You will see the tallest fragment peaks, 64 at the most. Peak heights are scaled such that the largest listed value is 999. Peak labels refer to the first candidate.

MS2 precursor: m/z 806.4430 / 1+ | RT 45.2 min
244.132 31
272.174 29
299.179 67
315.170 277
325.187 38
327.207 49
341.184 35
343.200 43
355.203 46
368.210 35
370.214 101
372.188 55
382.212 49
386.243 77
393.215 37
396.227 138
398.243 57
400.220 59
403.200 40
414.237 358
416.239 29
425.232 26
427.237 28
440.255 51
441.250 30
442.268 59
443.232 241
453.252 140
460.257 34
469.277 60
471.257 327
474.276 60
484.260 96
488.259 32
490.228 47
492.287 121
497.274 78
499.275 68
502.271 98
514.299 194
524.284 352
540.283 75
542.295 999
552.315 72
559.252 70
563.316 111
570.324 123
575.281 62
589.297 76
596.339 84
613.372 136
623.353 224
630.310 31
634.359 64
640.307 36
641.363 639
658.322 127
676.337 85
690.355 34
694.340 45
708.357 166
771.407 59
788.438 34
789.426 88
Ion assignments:
y4 393.215
y5 492.287
y6 563.316
y7 634.359
b3 244.132
b4 315.170
b5 414.237
b6 471.257
b7 542.295
b8 641.363
b5-H2O 396.227
b6-H2O 453.252
b7-H2O 524.284
b8-H2O 623.353
a5 386.243
a7 514.299
a8 613.372
precursor-H2O 788.438
precursor-NH3 789.426
VGAV internal 327.207
Top hit: TAAAVGAVF
ID confidence: very high
Chemical formula: C37H59N9O11 | Theoretical neutral mass: 805.4334 Da | Precursor mass error: +2.9 ppm | Intensity explained: 61% | Cleavages seen: 7 of 8 | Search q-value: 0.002 | Protein: NADH dehydrogenase [ubiquinone] 1 alpha subcomplex subunit 11 (NDUFA11, Q86Y39) | Protein positions: 62-70 | Species: Homo sapiens | Order not shown by the fragments: T1-A2

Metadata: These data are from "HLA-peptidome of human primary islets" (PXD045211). Sampled organism(s): Homo sapiens. The sample: material: pancreatic islets; clinical group: non-diabetic donor; treatment: none (untreated); extract: HLA class I-bound peptides (W6/32 immunoprecipitation). The peptides went into the measurement without being digested by a protease. For these measurements the instrument was timsTOF SCP.